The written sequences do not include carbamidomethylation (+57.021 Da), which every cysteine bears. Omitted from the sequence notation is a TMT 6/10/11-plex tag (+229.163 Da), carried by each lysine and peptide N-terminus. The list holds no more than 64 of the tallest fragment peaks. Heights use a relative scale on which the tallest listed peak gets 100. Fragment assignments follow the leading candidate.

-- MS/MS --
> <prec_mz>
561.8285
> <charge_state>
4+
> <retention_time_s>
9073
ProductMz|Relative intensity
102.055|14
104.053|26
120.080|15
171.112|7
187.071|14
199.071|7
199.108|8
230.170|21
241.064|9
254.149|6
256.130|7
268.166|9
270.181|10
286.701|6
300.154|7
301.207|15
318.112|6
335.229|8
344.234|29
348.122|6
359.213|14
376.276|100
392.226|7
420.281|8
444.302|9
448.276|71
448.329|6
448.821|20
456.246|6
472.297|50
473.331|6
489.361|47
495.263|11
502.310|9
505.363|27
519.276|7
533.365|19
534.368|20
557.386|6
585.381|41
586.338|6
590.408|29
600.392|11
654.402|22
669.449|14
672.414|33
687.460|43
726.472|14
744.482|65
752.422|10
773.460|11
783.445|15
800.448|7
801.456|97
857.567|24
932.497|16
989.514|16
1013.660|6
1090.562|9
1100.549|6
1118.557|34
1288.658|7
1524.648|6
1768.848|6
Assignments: 102.055 [immonium E]; 104.053 [immonium M]; 171.112 [int(LG)]; 187.071 [int(GE)]; 199.108 [int(PT)]; 230.170 [cleaved tag]; 256.130 [int(GPT)]; 268.166 [int(LGP)]; 270.181 [int(LGV)]; 286.701 [y3-H2O++]; 300.154 [int(GEL)]; 318.112 [int(EMG)]; 335.229 [y4-H2O++]; 344.234 [y4++]; 348.122 [int(SEM)]; 359.213 [b1]; 376.276 [y1]; 420.281 [y6-H2O++]; 444.302 [a2]; 472.297 [b2]; 489.361 [y2]; 557.386 [a3]; 585.381 [b3]; 590.408 [y3]; 654.402 [b4-H2O]; 669.449 [y4-H2O]; 672.414 [b4]; 687.460 [y4]; 726.472 [y5-H2O]; 744.482 [y5]; 773.460 [a5]; 783.445 [b5-H2O]; 801.456 [b5]; 857.567 [y6]; 932.497 [b6]; 989.514 [b7]; 1013.660 [y8]; 1090.562 [a8]; 1100.549 [b8-H2O]; 1118.557 [b8]; 1288.658 [b10]
Suggested sequence: EIISEMGELGVLGPTIK
ID confidence: 0.99
Modified residues: only the fixed ones | Error: -0.2 ppm | Share of listed intensity explained: 75% | Cleavages seen: 16 of 16 | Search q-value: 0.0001 | Protein match: Glutaryl-CoA dehydrogenase, mitochondrial (GCDH, A0ABI8ARR6) | Residues: 95-111

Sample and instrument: organism=Felis catus. Cleaved with trypsin. Recorded on Orbitrap Fusion Lumos.